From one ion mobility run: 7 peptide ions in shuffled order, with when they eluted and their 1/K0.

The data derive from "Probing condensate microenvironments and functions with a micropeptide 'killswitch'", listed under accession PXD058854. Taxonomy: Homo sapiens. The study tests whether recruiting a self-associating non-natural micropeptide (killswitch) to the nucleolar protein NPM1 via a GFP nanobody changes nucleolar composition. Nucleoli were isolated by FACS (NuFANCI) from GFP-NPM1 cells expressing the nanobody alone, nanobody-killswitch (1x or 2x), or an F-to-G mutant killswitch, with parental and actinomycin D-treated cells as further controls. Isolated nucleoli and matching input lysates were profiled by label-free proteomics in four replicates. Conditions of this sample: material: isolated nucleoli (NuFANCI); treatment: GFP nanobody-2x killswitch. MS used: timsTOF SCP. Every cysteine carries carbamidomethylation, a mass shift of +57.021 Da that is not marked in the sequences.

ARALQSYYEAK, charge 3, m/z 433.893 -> 1/K0 0.759, RT 18.7 min
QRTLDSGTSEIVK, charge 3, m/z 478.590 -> 1/K0 0.837, RT 18.9 min
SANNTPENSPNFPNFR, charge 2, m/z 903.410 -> 1/K0 1.073, RT 31.9 min
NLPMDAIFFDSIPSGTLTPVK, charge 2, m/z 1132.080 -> 1/K0 1.292, RT 61.6 min
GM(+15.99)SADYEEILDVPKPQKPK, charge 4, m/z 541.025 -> 1/K0 0.775, RT 33.2 min
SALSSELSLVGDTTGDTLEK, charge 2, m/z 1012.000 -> 1/K0 1.186, RT 45.2 min
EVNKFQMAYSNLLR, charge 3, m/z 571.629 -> 1/K0 0.879, RT 40.3 min